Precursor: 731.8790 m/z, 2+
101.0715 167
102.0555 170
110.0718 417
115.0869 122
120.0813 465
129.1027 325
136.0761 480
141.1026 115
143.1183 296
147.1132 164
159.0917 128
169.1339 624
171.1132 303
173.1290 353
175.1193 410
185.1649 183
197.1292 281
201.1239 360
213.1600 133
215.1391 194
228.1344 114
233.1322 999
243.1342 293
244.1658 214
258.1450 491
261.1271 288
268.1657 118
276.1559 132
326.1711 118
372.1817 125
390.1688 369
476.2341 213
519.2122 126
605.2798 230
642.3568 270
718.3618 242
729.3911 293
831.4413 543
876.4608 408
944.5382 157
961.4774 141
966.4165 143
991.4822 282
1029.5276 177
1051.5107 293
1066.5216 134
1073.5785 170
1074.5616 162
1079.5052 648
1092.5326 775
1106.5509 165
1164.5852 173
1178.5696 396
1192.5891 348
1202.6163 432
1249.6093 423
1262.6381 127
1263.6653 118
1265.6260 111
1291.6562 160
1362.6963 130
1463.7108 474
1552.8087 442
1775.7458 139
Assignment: SLGITDFSPEQIR
Estimated probability: 99%
Mods: none; Molecular formula: C64H103N17O22; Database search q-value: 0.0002; Protein: UDP-glucose 4-epimerase (galE1, A0ABY3Z315); Order not fixed by the main ion series: S1-L2, P9-I12
Marked peaks:
* 1092.5326 = y9
* 258.1450 = b3
* 120.0813 = imm(F)
* 175.1193 = y1
* 876.4608 = y7
* 201.1239 = b2
* 173.1290 = a2
* 729.3911 = y6
* 991.4822 = y8
* 642.3568 = y5
* 102.0555 = imm(E)
* 101.0715 = imm(Q)
* 1262.6381 = y11

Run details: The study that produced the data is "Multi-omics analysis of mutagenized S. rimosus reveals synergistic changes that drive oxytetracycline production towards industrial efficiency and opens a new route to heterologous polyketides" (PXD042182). In terms of species, the sample is from Streptomyces rimosus subsp. rimosus. Sample details: material: cells. enzyme=trypsin. Acquired on Q Exactive HF. Multiply charged fragments may be listed at their singly charged m/z, since the data were charge-deconvoluted.